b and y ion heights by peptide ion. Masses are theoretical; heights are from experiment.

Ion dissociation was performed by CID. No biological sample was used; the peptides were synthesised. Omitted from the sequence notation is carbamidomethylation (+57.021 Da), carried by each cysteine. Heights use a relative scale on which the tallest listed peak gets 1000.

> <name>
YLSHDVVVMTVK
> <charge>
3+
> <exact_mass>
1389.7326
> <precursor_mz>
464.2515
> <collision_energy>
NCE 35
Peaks
147.113 [15] y1
174.118 [1] y3^2+
239.638 [19] y4^2+
246.181 [15] y2
251.126 [13] b4^2+
277.155 [132] b2
289.173 [146] y5^2+
308.640 [60] b5^2+
338.707 [77] y6^2+
347.229 [94] y3
358.174 [137] b6^2+
364.187 [9] b3
388.241 [19] y7^2+
407.708 [124] b7^2+
457.243 [52] b8^2+
478.269 [333] y4
501.246 [23] b4
514.284 [27] y9^2+
522.763 [18] b9^2+
557.800 [1000] y10^2+
573.287 [36] b10^2+
577.338 [696] y5
614.342 [363] y11^2+
616.273 [76] b5
622.821 [9] b11^2+
676.406 [259] y6
715.341 [217] b6
775.475 [31] y7
814.409 [172] b7
890.502 [33] y8
913.478 [25] b8
1027.560 [1] y9
1044.518 [2] b9

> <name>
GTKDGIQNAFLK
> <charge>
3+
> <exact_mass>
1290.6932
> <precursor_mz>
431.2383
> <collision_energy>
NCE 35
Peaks
144.089 [3] b3^2+
147.113 [70] y1
159.076 [88] b2
204.136 [2] y3^2+
230.114 [10] b5^2+
260.197 [78] y2
286.656 [175] b6^2+
287.171 [92] b3
296.676 [105] y5^2+
350.685 [583] b7^2+
360.706 [529] y6^2+
402.198 [36] b4
407.265 [424] y3
407.706 [424] b8^2+
417.248 [40] y7^2+
443.225 [102] b9^2+
445.758 [16] y8^2+
459.220 [23] b5
478.302 [200] y4
503.272 [89] y9^2+
516.759 [40] b10^2+
567.319 [595] y10^2+
572.304 [381] b6
573.301 [302] b11^2+
592.345 [1000] y5
700.362 [47] b7
720.404 [431] y6
814.405 [4] b8
833.488 [1] y7
885.442 [1] b9
890.509 [1] y8
1005.536 [3] y9
1032.511 [1] b10

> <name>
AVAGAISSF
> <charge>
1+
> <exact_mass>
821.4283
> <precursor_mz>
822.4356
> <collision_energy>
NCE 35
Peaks
242.150 [13] b3
253.118 [31] y2
299.171 [48] b4
340.150 [79] y3
370.208 [317] b5
453.234 [426] y4
483.293 [958] b6
524.271 [102] y5
570.325 [638] b7
581.293 [194] y6
652.330 [551] y7
657.357 [1000] b8
751.398 [24] y8

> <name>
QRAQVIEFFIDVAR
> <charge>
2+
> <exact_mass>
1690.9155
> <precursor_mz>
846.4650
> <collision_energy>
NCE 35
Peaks
246.156 [23] y2
285.167 [46] b2
345.224 [821] y3
356.204 [32] b3
413.233 [7] b7^2+
434.240 [12] y7^2+
460.251 [72] y4
484.263 [47] b4
486.767 [43] b8^2+
555.303 [82] y9^2+
560.301 [68] b9^2+
573.336 [72] y5
583.331 [82] b5
674.356 [57] b11^2+
696.415 [111] b6
704.385 [51] y12^2+
720.404 [149] y6
723.891 [20] b12^2+
759.409 [40] b13^2+
782.436 [180] y13^2+
825.458 [862] b7
867.472 [464] y7
972.526 [66] b8
996.515 [231] y8
1109.599 [278] y9
1119.595 [73] b9
1208.667 [143] y10
1232.679 [72] b10
1336.726 [80] y11
1347.706 [1000] b11
1407.763 [228] y12
1446.774 [24] b12
1517.811 [126] b13
1563.864 [7] y13

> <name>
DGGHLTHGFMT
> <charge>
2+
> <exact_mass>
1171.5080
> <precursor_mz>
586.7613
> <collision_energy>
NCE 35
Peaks
173.056 [1] b2
230.077 [7] b3
251.106 [95] y2
291.138 [10] b6^2+
347.155 [15] y6^2+
359.667 [17] b7^2+
367.136 [37] b4
388.178 [68] b8^2+
398.174 [12] y3
403.697 [13] y7^2+
455.196 [26] y4
461.712 [981] b9^2+
472.226 [57] y8^2+
480.220 [84] b5
500.737 [15] y9^2+
527.232 [1000] b10^2+
529.248 [219] y10^2+
581.268 [3] b6
592.255 [17] y5
693.302 [73] y6
718.327 [99] b7
775.348 [74] b8
806.387 [53] y7
922.417 [297] b9
943.445 [13] y8
1000.467 [5] y9
1053.457 [47] b10
1057.488 [5] y10

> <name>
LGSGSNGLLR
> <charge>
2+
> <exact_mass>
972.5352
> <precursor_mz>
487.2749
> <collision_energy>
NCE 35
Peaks
171.113 [186] b2
175.119 [229] y1
258.145 [111] b3
288.203 [350] y2
315.166 [94] b4
330.195 [69] y6^2+
401.287 [354] y3
402.198 [1000] b5
402.222 [1000] y8^2+
430.733 [349] y9^2+
458.309 [443] y4
516.241 [120] b6
572.352 [352] y5
573.263 [110] b7
659.383 [455] y6
686.347 [61] b8
716.405 [624] y7
799.431 [150] b9
803.437 [958] y8
860.458 [560] y9

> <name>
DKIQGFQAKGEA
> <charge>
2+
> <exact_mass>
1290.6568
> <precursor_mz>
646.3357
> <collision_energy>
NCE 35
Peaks
219.098 [7] y2
244.129 [195] b2
276.119 [66] y3
302.158 [5] y6^2+
345.184 [7] b6^2+
357.213 [233] b3
404.203 [291] y8^2+
404.214 [291] y4
409.214 [5] b7^2+
468.233 [157] y9^2+
475.251 [219] y5
485.272 [157] b4
508.780 [50] b9^2+
537.291 [103] b10^2+
542.293 [42] b5
588.822 [667] y11^2+
601.812 [1000] b11^2+
603.310 [186] y6
689.362 [120] b6
750.378 [112] y7
807.400 [655] y8
817.420 [108] b7
888.457 [246] b8
935.458 [349] y9
1016.552 [285] b9
1048.542 [462] y10
1073.574 [51] b10
1176.637 [2] y11
1202.616 [3] b11

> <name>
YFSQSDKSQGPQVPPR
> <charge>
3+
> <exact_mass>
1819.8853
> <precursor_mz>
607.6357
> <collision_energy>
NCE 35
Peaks
175.119 [6] y1
185.116 [5] y3^2+
272.172 [11] y2
311.139 [98] b2
347.206 [94] y6^2+
369.224 [223] y3
375.716 [74] y7^2+
398.171 [27] b3
439.746 [14] y8^2+
468.293 [68] y4
472.211 [7] b8^2+
483.262 [18] y9^2+
526.230 [73] b4
536.241 [32] b9^2+
547.309 [45] y10^2+
564.751 [23] b10^2+
596.352 [90] y5
613.262 [7] b5
613.278 [7] b11^2+
648.339 [162] y12^2+
677.307 [49] b12^2+
693.404 [59] y6
712.368 [97] y13^2+
726.841 [86] b13^2+
728.289 [21] b6
750.426 [54] y7
755.884 [1000] y14^2+
775.368 [9] b14^2+
823.894 [8] b15^2+
829.418 [56] y15^2+
856.384 [17] b7
878.484 [7] y8
943.416 [12] b8
965.516 [11] y9
1071.474 [45] b9
1093.611 [3] y10
1128.496 [40] b10
1208.638 [1] y11
1225.548 [1] b11
1452.675 [1] b13

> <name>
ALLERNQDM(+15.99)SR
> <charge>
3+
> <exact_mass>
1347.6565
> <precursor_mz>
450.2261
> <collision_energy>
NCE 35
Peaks
175.119 [1] y1
185.128 [76] b2
205.097 [1] y3^2+
262.151 [2] y2
262.610 [1] y4^2+
292.182 [2] b5^2+
298.213 [13] b3
326.640 [2] y5^2+
383.661 [6] y6^2+
409.186 [7] y3
413.233 [12] b7^2+
461.712 [24] y7^2+
470.746 [4] b8^2+
524.213 [12] y4
526.233 [99] y8^2+
544.264 [2] b9^2+
582.775 [1000] y9^2+
583.356 [1000] b5
587.780 [3] b10^2+
639.317 [15] y10^2+
652.272 [2] y5
697.399 [2] b6
766.315 [2] y6
825.458 [1] b7
940.485 [1] b8

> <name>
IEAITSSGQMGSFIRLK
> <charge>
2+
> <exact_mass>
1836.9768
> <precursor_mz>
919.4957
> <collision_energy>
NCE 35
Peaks
314.171 [133] b3
416.298 [183] y3
427.255 [117] b4
476.276 [34] y8^2+
528.303 [66] b5
529.382 [115] y4
540.305 [18] y9^2+
612.332 [116] y11^2+
615.335 [41] b6
655.848 [126] y12^2+
676.450 [141] y5
702.367 [54] b7
706.372 [334] y13^2+
759.388 [58] b8
763.482 [398] y6
789.901 [209] b15^2+
798.432 [1000] y15^2+
820.504 [435] y7
846.443 [145] b16^2+
862.954 [356] y16^2+
887.447 [481] b9
951.544 [400] y8
1018.487 [65] b10
1075.509 [37] b11
1079.603 [151] y9
1136.625 [431] y10
1162.541 [28] b12
1223.656 [424] y11
1309.609 [34] b13
1310.688 [436] y12
1411.736 [545] y13
1422.693 [35] b14
1578.794 [130] b15
1595.857 [56] y15
1691.879 [66] b16

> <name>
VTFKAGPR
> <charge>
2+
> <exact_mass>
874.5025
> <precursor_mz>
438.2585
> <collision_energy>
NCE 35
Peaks
175.119 [26] y1
201.123 [151] b2
264.666 [60] y5^2+
272.172 [37] y2
329.193 [408] y3
338.200 [953] y6^2+
348.192 [12] b3
351.203 [8] b7^2+
388.724 [909] y7^2+
400.230 [1000] y4
476.287 [81] b4
528.325 [453] y5
547.324 [161] b5
604.345 [20] b6
675.394 [776] y6
701.398 [13] b7
776.441 [62] y7

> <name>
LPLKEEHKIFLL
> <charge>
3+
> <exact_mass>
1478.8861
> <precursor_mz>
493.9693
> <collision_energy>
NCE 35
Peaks
211.144 [37] b2
245.186 [25] y2
317.220 [2] y5^2+
324.228 [11] b3
355.708 [5] b6^2+
385.750 [40] y6^2+
392.254 [9] y3
424.237 [55] b7^2+
450.271 [507] y7^2+
452.323 [32] b4
488.285 [91] b8^2+
505.338 [9] y4
514.792 [12] y8^2+
544.827 [56] b9^2+
578.840 [62] y9^2+
581.366 [49] b5
618.361 [438] b10^2+
633.433 [36] y5
635.382 [382] y10^2+
674.903 [639] b11^2+
683.908 [1000] y11^2+
710.408 [19] b6
770.492 [15] y6
847.467 [14] b7
899.535 [4] y7
975.562 [5] b8
1028.578 [5] y8
1088.646 [5] b9
1235.715 [1] b10